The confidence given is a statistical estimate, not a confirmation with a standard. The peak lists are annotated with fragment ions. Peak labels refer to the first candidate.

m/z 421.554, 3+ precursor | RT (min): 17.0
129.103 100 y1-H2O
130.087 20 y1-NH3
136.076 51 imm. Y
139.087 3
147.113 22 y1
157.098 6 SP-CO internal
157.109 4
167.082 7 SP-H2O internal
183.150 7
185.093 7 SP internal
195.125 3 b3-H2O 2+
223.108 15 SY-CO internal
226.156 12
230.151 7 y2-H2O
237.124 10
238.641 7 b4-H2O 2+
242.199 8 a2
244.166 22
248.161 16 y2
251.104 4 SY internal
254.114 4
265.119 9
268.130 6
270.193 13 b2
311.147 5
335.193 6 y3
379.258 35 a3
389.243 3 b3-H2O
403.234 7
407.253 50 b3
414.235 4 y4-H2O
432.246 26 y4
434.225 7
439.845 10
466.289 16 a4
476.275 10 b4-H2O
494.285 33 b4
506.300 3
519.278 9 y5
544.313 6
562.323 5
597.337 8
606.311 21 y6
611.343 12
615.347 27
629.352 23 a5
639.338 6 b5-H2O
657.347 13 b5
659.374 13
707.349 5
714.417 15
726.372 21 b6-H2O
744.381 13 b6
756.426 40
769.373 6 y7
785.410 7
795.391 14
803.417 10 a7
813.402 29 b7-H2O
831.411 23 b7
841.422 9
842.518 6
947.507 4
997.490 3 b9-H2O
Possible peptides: {"RLHSYSSPSTK": "99%"}
Elemental formula: C54H87N17O18
Monoisotopic mass: 1261.6415 Da
Explained intensity: 70%
Backbone bonds with an ion: 9 of 10
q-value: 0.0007
Protein's organism: Homo sapiens
Neutral mass: 1261.640 Da
Residues whose order the peaks leave open: R1-L2

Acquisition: Sample from Homo sapiens. The sample: material: lung tumor tissue; clinical group: non-small cell lung carcinoma; extract: MHC class I immunoprecipitation (W6/32), eluted peptides. No enzymatic digestion preceded the measurement of these peptides. Note that the instrument was orbitrap.